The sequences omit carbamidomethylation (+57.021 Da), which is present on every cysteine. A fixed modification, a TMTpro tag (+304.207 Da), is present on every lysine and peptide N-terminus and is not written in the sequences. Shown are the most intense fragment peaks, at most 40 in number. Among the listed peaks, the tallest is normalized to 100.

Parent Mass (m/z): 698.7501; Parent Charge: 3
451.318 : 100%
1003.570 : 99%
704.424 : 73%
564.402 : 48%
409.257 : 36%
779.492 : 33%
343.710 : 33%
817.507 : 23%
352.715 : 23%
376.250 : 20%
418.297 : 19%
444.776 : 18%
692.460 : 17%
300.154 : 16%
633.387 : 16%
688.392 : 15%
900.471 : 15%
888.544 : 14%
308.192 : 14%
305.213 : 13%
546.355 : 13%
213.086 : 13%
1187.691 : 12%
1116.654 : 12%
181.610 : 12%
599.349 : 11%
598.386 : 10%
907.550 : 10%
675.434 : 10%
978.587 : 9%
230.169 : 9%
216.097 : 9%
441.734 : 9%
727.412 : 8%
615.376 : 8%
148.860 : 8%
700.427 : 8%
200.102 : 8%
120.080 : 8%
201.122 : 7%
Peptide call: IQSALADIAQSQLK 99%
Elemental formula: C80[13C]14H162N20[15N]4O28
Precursor mass error: -2.7 ppm
Intensity explained: 67%
Cleavages seen: 13 of 13
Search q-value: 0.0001
Species: Homo sapiens
Stretches of unproven order: none
Identified fragments:
- y(1)+, 451.318
- y(2)+, 564.402
- y(3)+, 692.460
- y(4)+, 779.492
- y(5)+, 907.550
- y(6)+, 978.587
- b(1)+, 418.297
- b(2)+, 546.355
- b(3)+, 633.387
- b(4)+, 704.424
- b(5)+, 817.507
- b(6)+, 888.544
- b(7)+, 1003.570
- b(8)+, 1116.654
- b(9)+, 1187.691
- y(3)-NH3+, 675.434
- b(3)-H2O+, 615.376
- int AQ, 200.102
- int QS, 216.097
- int LAD, 300.154
- cleaved tag, 305.213

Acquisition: The material is from Homo sapiens. Recorded for this sample: material: Merkel cell carcinoma cells. Cleaved with trypsin. MS2 spectra: HCD, acquired on Orbitrap Eclipse.